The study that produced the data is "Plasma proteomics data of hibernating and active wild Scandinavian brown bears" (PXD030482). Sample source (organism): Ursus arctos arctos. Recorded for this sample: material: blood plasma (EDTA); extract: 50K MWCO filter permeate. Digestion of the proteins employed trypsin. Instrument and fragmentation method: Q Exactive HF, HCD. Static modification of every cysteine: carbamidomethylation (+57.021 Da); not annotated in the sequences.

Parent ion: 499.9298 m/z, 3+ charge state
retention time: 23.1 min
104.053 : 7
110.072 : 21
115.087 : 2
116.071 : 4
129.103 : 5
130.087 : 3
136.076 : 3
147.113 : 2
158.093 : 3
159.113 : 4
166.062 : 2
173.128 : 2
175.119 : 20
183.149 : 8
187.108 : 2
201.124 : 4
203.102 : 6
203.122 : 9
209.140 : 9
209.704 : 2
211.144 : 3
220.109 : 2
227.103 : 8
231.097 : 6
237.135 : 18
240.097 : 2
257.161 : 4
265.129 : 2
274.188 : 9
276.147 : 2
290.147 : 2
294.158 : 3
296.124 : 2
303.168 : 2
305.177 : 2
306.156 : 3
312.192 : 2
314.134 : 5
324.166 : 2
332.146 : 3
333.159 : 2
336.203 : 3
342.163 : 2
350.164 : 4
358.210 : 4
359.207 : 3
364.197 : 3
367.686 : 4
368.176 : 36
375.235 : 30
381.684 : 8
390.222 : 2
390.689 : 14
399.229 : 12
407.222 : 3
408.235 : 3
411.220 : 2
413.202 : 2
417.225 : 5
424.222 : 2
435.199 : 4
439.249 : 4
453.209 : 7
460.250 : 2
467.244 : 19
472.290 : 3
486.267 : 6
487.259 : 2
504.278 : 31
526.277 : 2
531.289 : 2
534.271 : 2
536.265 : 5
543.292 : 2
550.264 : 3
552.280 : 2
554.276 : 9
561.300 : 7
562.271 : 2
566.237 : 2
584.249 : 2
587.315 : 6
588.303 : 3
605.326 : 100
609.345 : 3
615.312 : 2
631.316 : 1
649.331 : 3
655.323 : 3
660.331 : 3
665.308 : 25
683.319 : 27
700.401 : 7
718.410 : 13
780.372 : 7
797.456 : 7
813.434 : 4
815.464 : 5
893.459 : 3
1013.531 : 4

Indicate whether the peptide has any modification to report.
No.

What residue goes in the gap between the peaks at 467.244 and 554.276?
The separation is 87.032, consistent with serine (S) at residue mass 87.032.

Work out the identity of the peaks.
y1+ (175.119), y2+ (274.188), y3+ (375.235), y4+ (504.278), y5+ (605.326), y5++ (303.168), y6+ (718.410), y7+ (815.464), y7++ (408.235), b3+ (368.176), b4+ (467.244), b5+ (554.276), b6+ (683.319), b6++ (342.163), b7+ (780.372), b7++ (390.689), b8+ (893.459), y1-NH3+ (158.093), y2-NH3+ (257.161), y3-NH3+ (358.210), y4-H2O+ (486.267), y5-H2O+ (587.315), y5-NH3+ (588.303), y5-H2O++ (294.158), y6-H2O+ (700.401), y7-H2O+ (797.456), y7-H2O++ (399.229), y9-H2O+ (1013.531), b3-H2O+ (350.164), b5-H2O+ (536.265), b6-H2O+ (665.308), b6-H2O++ (333.159), b7-H2O++ (381.684), a2+ (203.122), a4+ (439.249), a6+ (655.323), int VS-CO (159.113), int TV-CO (173.128), int PL-CO (183.149), int VS (187.108), int TV (201.124), int TE-CO (203.102), int VH-CO (209.140), int PL (211.144), int EP (227.103), int TE (231.097), int VH (237.135), int SEP-H2O (296.124), int HVS-H2O (306.156), int PLT (312.192), int SEP (314.134), int HVS (324.166), int TET (332.146), int VHV (336.203), int VSEP (413.202), int HVSE (453.209), imm M (104.053), imm H (110.072)

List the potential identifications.
MVHVSEPLTETVR
Chance of being right: 0.99